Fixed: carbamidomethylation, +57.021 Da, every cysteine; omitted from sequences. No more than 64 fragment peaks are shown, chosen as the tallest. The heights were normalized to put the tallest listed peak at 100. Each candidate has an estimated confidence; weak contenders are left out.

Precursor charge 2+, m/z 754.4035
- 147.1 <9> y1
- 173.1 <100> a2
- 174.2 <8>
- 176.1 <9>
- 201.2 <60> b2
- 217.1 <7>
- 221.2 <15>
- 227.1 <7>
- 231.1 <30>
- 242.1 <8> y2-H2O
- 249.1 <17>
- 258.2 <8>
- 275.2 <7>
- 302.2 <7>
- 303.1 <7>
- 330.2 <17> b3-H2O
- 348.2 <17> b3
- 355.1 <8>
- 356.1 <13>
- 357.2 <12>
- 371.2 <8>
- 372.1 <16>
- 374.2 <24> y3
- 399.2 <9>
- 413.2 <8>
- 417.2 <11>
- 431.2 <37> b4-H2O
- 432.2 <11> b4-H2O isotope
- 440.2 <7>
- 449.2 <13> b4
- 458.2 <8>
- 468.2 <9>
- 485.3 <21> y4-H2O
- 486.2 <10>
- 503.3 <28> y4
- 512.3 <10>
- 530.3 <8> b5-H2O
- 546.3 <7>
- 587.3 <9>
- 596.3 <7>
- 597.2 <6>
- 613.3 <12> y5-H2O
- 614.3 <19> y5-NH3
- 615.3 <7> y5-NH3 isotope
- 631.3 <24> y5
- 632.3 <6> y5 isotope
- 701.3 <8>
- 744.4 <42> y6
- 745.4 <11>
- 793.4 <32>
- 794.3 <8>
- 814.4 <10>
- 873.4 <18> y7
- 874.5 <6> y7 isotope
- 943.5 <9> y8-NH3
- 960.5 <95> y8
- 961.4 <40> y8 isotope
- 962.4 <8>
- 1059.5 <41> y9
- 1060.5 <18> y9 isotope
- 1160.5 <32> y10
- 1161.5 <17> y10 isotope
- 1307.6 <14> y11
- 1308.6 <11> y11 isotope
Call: SIFTVSELQENLK, 99%
Modifications: none; Formula: C67H110N16O23; Precursor error: -0.3 ppm; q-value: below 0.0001; From protein: Orotate phosphoribosyltransferase (pyrE, Q112A1); Organism: Trichodesmium erythraeum; Measured neutral mass: 1506.792 Da; Residues whose order the peaks leave open: S1-I2, N11-L12

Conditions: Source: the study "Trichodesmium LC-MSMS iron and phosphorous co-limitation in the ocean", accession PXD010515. Species sampled: Trichodesmium erythraeum IMS101. Experimental condition: strain: IMS101. Protease: trypsin. The instrument was Orbitrap Fusion. Low-resolution MS/MS; allow 0.5 m/z on fragment masses.